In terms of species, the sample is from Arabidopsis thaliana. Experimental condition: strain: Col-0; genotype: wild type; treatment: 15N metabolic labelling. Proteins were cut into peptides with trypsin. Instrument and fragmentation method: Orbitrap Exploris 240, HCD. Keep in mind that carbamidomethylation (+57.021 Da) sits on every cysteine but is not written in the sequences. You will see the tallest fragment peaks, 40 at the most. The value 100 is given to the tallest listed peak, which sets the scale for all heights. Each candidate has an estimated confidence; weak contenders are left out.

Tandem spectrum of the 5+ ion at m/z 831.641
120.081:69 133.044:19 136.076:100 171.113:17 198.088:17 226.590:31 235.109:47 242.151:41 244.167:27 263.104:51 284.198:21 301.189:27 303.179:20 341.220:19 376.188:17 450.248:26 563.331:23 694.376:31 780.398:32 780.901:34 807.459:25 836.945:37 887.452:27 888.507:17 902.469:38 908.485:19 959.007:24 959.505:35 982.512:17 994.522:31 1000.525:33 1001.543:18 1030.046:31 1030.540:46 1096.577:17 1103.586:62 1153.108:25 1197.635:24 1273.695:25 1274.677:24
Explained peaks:
mz,ion
120.081,immonium F
133.044,immonium C(cam)
136.076,immonium Y
171.113,GI internal
198.088,b3-H2O
242.151,LQ internal
244.167,y2
284.198,ALV internal
341.220,GALV internal
780.398,y13++
780.901,y13++ isotope
836.945,y14++
887.452,b9
902.469,y15++
959.007,y16++
959.505,y16++ isotope
982.512,b10-H2O
994.522,y17++
1000.525,b10
1030.046,y18++
1030.540,y18++ isotope
1103.586,y19++
1153.108,y20++
1273.695,y23++
Suggested sequence: ASGITSELQLYCTAIGALVFAALMLFAGWFHYHKAAPK (0.90)
Modified residues: only the fixed ones; Chemical formula: C196H293N47O49S2; Monoisotopic mass: 4153.1322 Da; Backbone bonds with an ion: 12 of 37; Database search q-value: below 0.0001; Observed mass: 4153.169 Da; Stretches of unproven order: A1-Q9, Y11-I15, G16-L18, F26-A36, P37-K38